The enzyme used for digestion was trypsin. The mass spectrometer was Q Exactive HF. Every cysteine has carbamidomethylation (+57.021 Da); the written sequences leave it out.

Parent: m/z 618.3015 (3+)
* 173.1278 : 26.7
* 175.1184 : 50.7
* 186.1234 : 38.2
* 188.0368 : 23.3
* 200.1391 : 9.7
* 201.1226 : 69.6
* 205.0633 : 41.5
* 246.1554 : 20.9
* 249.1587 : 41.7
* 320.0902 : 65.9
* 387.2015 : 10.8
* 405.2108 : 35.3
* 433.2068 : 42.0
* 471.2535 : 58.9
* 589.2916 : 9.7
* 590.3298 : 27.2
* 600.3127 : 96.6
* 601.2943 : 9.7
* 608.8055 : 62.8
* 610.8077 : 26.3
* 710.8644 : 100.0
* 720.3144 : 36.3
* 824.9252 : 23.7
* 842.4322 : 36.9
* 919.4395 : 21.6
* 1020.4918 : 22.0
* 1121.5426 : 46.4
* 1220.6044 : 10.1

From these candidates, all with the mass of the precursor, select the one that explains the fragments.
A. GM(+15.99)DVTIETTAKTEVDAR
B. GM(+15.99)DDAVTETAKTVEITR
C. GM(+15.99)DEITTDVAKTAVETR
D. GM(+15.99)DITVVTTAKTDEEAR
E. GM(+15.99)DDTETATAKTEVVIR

Option D: GM(+15.99)DITVVTTAKTDEEAR. Counting the matched b and y ions gives 8 for A, 4 for B, 5 for C, 12 for D and 4 for E.

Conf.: near certain
Peak assignments: [(175.1184, "y1+"), (246.1554, "y2+"), (720.3144, "y6+"), (919.4395, "y8+"), (1020.4918, "y9+"), (1121.5426, "y10+"), (1220.6044, "y11+"), (610.8077, "y11++"), (710.8644, "y13++"), (824.9252, "y15++"), (205.0633, "b2+"), (320.0902, "b3+"), (173.1278, "internal TV-CO"), (200.1391, "internal AK"), (201.1226, "internal TV")]